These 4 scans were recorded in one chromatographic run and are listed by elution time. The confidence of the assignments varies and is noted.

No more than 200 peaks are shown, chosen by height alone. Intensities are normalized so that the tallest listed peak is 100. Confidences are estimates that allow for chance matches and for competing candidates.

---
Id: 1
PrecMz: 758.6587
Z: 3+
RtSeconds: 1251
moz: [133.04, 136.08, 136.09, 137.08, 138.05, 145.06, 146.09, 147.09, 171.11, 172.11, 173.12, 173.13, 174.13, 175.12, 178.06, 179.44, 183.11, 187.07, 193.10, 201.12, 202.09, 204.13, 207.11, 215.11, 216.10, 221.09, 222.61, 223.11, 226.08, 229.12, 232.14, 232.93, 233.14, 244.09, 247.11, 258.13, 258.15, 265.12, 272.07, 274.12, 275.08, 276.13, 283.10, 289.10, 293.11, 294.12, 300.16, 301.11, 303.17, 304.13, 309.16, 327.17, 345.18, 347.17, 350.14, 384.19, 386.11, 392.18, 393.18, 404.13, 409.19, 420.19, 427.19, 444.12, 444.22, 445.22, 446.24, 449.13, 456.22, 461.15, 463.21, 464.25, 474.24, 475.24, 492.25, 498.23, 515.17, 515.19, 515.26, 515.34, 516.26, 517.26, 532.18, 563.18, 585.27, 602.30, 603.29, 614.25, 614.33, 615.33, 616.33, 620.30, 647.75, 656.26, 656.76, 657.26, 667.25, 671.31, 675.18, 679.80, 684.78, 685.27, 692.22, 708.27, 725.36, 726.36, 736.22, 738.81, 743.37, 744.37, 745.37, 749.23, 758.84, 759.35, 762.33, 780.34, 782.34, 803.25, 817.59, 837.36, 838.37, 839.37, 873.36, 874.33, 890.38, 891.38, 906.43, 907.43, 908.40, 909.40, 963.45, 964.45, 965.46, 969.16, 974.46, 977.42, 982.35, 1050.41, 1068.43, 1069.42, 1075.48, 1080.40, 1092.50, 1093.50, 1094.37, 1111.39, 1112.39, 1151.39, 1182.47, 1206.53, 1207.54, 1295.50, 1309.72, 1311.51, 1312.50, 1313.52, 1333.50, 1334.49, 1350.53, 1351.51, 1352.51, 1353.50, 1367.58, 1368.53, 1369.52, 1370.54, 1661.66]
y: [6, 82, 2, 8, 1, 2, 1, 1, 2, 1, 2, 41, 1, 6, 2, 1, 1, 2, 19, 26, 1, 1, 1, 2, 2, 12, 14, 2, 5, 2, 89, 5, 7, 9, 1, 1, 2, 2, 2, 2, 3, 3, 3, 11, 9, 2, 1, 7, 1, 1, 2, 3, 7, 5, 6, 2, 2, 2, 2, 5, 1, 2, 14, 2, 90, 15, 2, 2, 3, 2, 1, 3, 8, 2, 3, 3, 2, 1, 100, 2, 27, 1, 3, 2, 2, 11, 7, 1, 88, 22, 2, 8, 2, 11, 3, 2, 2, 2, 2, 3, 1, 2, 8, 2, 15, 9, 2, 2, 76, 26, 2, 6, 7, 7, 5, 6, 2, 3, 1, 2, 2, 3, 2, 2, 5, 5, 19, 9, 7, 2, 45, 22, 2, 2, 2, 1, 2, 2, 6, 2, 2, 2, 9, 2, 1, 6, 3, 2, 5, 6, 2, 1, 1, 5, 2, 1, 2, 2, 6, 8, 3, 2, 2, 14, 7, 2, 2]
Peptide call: TVGSFQC[Carbamidomethyl]QC[Carbamidomethyl]NEGYEVAPDGR
Estimated confidence: near certain, 99%
Also possible: none found
Share of listed intensity explained: 86%
Backbone bonds with an ion: 18 of 19
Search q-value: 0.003
Order not shown by the fragments: T1-V2
Marked peaks:
- 133.04: imm(C(cam))
- 136.08: imm(Y)
- 137.08: imm(Y) iso1
- 145.06: int. GS
- 171.11: int. VA
- 173.13: a2
- 174.13: a2 iso1
- 175.12: y1
- 183.11: b2-H2O
- 187.07: int. EG
- 193.10: int. GY-CO
- 201.12: b2
- 215.11: y2-NH3
- 216.10: int. NE-CO
- 221.09: int. GY
- 222.61: y4(2+)
- 223.11: y4(2+) iso1
- 226.08: int. NE-H2O
- 229.12: int. EV
- 232.14: y2
- 233.14: y2 iso1
- 244.09: int. NE
- 258.13: y5(2+)
- 258.15: b3
- 265.12: int. YE-CO
- 275.08: int. C[Carbamidomethyl]N
- 276.13: int. FQ
- 283.10: int. NEG-H2O
- 289.10: int. QC[Carbamidomethyl]
- 293.11: int. YE
- 294.12: int. YE iso1
- 300.16: int. EVA
- 301.11: int. NEG
- 327.17: b4-H2O
- 345.18: b4
- 347.17: y3
- 350.14: int. EGY
- 386.11: int. C[Carbamidomethyl]NE-H2O
- 392.18: int. YEV
- 404.13: int. C[Carbamidomethyl]NE
- 420.19: int. GSFQ
- 427.19: y4-NH3
- 444.22: y4
- 445.22: y4 iso1
- 449.13: int. C[Carbamidomethyl]QC[Carbamidomethyl]
- 461.15: int. C[Carbamidomethyl]NEG
- 464.25: a5
- 474.24: b5-H2O
- 475.24: b5-H2O iso1
- 492.25: b5
- 498.23: y5-NH3
- 515.26: y5
- 516.26: y5 iso1
- 517.26: y5 iso2
- 532.18: int. QC[Carbamidomethyl]NE
- 602.30: b6-H2O
- 614.33: y6
- 615.33: y6 iso1
- 616.33: y6 iso2
- 620.30: b6
- 725.36: y7-H2O
- 726.36: y7-H2O iso1
- 738.81: y13-H2O(2+)
- 743.37: y7
- 744.37: y7 iso1
- 745.37: y7 iso2
- 762.33: b7-H2O
- 780.34: b7
- 890.38: b8-H2O
- 906.43: y8
- 907.43: y8 iso1
- 908.40: b8
- 909.40: b8 iso1
- 963.45: y9
- 964.45: y9 iso1
- 965.46: y9 iso2
- 1050.41: b9-H2O
- 1068.43: b9
- 1069.42: b9 iso1
- 1092.50: y10
- 1093.50: y10 iso1
- 1182.47: b10
- 1206.53: y11
- 1207.54: y11 iso1
- 1311.51: b11
- 1312.50: b11 iso1
- 1350.53: b12-H2O
- 1351.51: b12-NH3
- 1352.51: b12-NH3 iso1
- 1353.50: b12-NH3 iso2
- 1368.53: b12

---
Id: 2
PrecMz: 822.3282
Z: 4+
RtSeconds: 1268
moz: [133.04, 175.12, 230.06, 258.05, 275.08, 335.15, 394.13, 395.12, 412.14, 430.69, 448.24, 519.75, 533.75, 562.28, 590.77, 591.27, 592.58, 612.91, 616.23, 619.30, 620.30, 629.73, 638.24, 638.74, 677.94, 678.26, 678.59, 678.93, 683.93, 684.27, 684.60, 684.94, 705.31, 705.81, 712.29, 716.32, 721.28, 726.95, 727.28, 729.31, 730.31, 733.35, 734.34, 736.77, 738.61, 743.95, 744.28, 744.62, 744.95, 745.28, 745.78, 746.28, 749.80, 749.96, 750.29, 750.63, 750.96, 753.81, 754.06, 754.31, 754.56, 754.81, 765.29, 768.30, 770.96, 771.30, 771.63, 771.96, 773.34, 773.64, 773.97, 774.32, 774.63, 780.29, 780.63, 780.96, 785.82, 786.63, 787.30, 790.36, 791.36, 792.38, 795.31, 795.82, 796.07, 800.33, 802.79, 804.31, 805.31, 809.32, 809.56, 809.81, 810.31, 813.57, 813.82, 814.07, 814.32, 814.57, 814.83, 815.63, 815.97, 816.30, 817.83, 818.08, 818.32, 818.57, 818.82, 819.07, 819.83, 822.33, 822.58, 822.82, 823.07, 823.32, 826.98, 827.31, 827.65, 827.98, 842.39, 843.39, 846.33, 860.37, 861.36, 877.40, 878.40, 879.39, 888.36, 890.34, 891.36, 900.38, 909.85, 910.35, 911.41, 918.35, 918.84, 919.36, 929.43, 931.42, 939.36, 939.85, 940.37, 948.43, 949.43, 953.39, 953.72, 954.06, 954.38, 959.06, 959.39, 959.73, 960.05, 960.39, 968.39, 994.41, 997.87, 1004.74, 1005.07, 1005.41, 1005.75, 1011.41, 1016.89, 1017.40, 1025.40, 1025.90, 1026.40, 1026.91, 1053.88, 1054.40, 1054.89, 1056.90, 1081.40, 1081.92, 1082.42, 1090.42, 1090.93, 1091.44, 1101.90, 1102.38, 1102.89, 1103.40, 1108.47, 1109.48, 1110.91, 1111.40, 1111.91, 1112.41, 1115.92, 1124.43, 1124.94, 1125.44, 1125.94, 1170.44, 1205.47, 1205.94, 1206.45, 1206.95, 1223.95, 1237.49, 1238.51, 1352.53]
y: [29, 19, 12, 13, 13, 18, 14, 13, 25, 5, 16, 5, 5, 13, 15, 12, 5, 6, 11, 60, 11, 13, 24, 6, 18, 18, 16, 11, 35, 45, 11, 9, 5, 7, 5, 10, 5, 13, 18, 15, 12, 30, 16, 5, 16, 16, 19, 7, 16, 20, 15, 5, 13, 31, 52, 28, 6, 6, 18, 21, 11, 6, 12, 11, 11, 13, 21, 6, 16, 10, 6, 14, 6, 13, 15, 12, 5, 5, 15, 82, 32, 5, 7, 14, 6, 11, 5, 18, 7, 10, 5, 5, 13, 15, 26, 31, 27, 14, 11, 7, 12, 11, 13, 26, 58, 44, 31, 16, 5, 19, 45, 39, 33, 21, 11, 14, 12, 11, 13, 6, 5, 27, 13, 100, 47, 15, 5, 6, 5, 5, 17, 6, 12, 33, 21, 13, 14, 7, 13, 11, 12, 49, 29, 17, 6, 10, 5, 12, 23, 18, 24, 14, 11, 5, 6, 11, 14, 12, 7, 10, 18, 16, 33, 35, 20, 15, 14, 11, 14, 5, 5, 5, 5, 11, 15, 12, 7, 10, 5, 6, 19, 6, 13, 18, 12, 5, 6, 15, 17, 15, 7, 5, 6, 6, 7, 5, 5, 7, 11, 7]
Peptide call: C[Carbamidomethyl]NHGFILSHNNDC[Carbamidomethyl]IDVDEC[Carbamidomethyl]ASGNGNLC[Carbamidomethyl]R and a calcium ion in place of two protons (+37.947 Da), position not fixed by the fragments
Estimated confidence: very likely, 90%
Also possible: none found
Marked peaks:
- 133.04: a1
- 175.12: y1
- 258.05: b2-NH3
- 275.08: b2
- 335.15: y2
- 394.13: b3-H2O
- 395.12: b3-NH3
- 412.14: b3
- 430.69: y8-NH3(2+)
- 448.24: y3
- 533.75: b9(2+)
- 562.28: y4
- 590.77: b10(2+)
- 591.27: b10(2+) iso1
- 616.23: b5
- 619.30: y5
- 620.30: y5 iso1
- 683.93: b17(3+)
- 684.27: b17(3+) iso1
- 684.60: b17(3+) iso2
- 684.94: b17(3+) iso3
- 705.31: b12(2+)
- 712.29: b6-NH3
- 716.32: y6-NH3
- 726.95: b18(3+)
- 727.28: b18(3+) iso1
- 729.31: b6
- 730.31: b6 iso1
- 733.35: y6
- 753.81: y26(4+)
- 754.06: y26(4+) iso1
- 754.31: y26(4+) iso2
- 754.56: y26(4+) iso3
- 773.34: y7-NH3
- 780.29: b19(3+)
- 780.63: b19(3+) iso1
- 786.63: y20(3+)
- 790.36: y7
- 791.36: y7 iso1
- 802.79: y14(2+)
- 815.63: y21(3+)
- 815.97: y21(3+) iso1
- 816.30: y21(3+) iso2
- 817.83: parent-H2O(4+)
- 818.08: parent-NH3(4+)
- 822.33: parent(4+)
- 822.58: parent(4+) iso1
- 842.39: b7
- 843.39: b7 iso1
- 860.37: y8-NH3
- 877.40: y8
- 878.40: y8 iso1
- 909.85: b15-NH3(2+)
- 910.35: b15-NH3(2+) iso1
- 911.41: b8-H2O
- 918.35: b15(2+)
- 929.43: b8
- 939.36: y16(2+)
- 948.43: y9
- 949.43: y9 iso1
- 959.06: y25(3+)
- 1004.74: y26(3+)
- 1005.07: y26(3+) iso1
- 1005.41: y26(3+) iso2
- 1005.75: y26(3+) iso3
- 1016.89: b17-NH3(2+)
- 1017.40: b17-NH3(2+) iso1
- 1025.40: b17(2+)
- 1025.90: b17(2+) iso1
- 1026.40: b17(2+) iso2
- 1053.88: y18(2+)
- 1081.40: b18-NH3(2+)
- 1101.90: y19-H2O(2+)
- 1102.38: y19-NH3(2+)
- 1102.89: y19-NH3(2+) iso1
- 1103.40: y19-NH3(2+) iso2
- 1108.47: y10
- 1109.48: y10 iso1
- 1110.91: y19(2+)
- 1111.40: y19(2+) iso1
- 1111.91: y19(2+) iso2
- 1112.41: y19(2+) iso3
- 1170.44: y20-H2O(2+)
- 1205.47: b20(2+)
- 1237.49: y11
- 1352.53: y12

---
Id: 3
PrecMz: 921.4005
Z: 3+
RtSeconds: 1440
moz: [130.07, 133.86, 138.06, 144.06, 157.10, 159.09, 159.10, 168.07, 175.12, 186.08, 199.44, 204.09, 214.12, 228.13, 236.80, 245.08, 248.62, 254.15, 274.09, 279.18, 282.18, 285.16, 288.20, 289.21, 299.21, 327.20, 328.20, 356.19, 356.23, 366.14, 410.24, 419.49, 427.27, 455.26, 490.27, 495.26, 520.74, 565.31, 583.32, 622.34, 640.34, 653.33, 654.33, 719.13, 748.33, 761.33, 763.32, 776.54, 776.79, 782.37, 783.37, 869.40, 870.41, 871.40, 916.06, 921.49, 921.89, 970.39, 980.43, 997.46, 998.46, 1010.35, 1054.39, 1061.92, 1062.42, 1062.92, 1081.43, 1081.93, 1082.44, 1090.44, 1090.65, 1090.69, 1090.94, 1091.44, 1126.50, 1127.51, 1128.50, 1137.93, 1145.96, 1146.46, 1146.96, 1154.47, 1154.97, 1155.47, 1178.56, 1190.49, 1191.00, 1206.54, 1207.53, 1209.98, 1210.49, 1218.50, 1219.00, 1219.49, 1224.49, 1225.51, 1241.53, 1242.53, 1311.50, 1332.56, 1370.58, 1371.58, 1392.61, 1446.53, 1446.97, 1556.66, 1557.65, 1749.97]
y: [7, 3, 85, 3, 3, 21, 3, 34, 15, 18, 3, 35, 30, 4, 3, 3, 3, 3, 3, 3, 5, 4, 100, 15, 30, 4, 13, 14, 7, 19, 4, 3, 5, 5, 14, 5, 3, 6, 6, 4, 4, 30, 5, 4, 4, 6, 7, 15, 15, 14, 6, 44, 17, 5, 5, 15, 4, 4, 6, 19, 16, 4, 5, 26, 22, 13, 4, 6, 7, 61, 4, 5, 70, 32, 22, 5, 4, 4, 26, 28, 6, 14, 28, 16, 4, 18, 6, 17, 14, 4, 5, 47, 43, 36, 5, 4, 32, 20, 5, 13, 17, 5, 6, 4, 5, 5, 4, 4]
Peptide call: VGGLGAQGPSGSSEWEDEQSEYSDIR and a sodium ion in place of a proton (+21.982 Da), position not fixed by the fragments
Estimated confidence: very likely, 90%
Also possible: none found
Marked peaks:
- 157.10: b2
- 159.09: imm(W)
- 175.12: y1
- 214.12: b3
- 228.13: int. GGL
- 245.08: int. ED
- 285.16: int. GGLG
- 288.20: y2
- 289.21: y2 iso1
- 299.21: a4
- 327.20: b4
- 427.27: a6
- 455.26: b6
- 490.27: y4
- 565.31: b7-H2O
- 583.32: b7
- 622.34: b8-H2O
- 640.34: b8
- 653.33: y5
- 654.33: y5 iso1
- 782.37: y6
- 783.37: y6 iso1
- 869.40: y7
- 870.41: y7 iso1
- 980.43: y8-NH3
- 997.46: y8
- 998.46: y8 iso1
- 1061.92: y18(2+)
- 1062.42: y18(2+) iso1
- 1062.92: y18(2+) iso2
- 1081.43: y19-H2O(2+)
- 1081.93: y19-NH3(2+)
- 1090.44: y19(2+)
- 1090.94: y19(2+) iso1
- 1091.44: y19(2+) iso2
- 1126.50: y9
- 1145.96: y20-NH3(2+)
- 1146.46: y20-NH3(2+) iso1
- 1146.96: y20-NH3(2+) iso2
- 1154.47: y20(2+)
- 1154.97: y20(2+) iso1
- 1155.47: y20(2+) iso2
- 1206.54: b14
- 1207.53: b14 iso1
- 1209.98: y22-NH3(2+)
- 1210.49: y22-NH3(2+) iso1
- 1218.50: y22(2+)
- 1219.00: y22(2+) iso1
- 1224.49: y10-NH3
- 1225.51: y10-NH3 iso1
- 1241.53: y10
- 1242.53: y10 iso1
- 1370.58: y11
- 1371.58: y11 iso1
- 1392.61: b15
- 1556.66: y12

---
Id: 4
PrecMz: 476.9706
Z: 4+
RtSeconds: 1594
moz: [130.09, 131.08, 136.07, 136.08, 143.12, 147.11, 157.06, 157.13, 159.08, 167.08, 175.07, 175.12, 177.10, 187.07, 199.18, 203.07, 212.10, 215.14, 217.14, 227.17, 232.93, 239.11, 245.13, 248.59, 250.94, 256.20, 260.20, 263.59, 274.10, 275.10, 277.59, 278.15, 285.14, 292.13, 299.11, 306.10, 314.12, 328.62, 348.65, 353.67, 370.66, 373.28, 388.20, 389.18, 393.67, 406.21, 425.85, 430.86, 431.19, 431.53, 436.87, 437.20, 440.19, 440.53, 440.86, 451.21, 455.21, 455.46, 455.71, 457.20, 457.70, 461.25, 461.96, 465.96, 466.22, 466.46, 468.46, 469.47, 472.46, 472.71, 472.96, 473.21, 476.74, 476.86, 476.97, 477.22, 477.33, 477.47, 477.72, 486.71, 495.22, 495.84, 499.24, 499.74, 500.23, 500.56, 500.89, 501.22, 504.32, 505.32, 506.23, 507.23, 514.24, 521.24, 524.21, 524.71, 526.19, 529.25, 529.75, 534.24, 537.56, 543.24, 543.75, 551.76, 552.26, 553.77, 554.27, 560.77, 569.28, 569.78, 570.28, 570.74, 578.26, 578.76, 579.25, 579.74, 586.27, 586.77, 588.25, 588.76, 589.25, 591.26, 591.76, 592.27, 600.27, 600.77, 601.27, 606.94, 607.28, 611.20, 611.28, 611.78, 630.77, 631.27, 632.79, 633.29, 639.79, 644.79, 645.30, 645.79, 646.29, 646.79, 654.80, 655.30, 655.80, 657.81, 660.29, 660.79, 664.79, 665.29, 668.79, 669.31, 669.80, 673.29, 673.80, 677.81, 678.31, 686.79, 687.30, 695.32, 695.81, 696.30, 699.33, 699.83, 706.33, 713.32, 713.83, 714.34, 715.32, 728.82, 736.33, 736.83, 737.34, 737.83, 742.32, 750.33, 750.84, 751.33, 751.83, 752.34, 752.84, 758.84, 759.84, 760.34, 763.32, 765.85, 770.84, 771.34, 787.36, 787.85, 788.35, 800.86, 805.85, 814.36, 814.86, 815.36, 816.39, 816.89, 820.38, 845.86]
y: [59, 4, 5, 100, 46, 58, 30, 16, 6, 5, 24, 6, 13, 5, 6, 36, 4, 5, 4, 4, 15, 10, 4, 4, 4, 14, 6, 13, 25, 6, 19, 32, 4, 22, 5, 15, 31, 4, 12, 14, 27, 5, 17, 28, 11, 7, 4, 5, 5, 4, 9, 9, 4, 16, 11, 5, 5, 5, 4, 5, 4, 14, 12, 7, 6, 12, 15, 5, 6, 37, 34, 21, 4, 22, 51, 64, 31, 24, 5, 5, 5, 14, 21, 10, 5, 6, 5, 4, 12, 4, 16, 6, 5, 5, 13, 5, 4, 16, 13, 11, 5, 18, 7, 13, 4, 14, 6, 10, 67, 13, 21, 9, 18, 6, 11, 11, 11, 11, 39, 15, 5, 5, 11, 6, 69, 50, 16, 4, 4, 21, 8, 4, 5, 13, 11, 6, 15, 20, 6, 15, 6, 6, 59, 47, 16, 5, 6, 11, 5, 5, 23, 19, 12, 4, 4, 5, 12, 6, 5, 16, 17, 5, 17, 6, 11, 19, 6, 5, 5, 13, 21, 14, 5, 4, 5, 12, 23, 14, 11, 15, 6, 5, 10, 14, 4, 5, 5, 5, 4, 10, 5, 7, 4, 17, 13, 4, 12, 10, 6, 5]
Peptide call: no confident match

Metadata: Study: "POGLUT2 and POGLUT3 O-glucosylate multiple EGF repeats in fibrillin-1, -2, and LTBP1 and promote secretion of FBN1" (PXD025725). The sample comes from Homo sapiens. The study maps O-glucosylation of EGF repeats on fibrillin-1, fibrillin-2 and LTBP1 by the O-glucosyltransferases POGLUT2 and POGLUT3. Endogenous FBN1 immunoprecipitated from primary dermal fibroblast medium and recombinant protein fragments expressed in wild-type or POGLUT2/3 double-knockout HEK293T cells were digested and analysed by LC-MS/MS to find and quantify modified peptides. Sample details: strain: HEK293T; material: recombinant protein purified from conditioned medium; genotype: wild type; protein: FBN1 C-terminal fragment. The protease here was trypsin. Instrument = Q Exactive; fragmentation = HCD.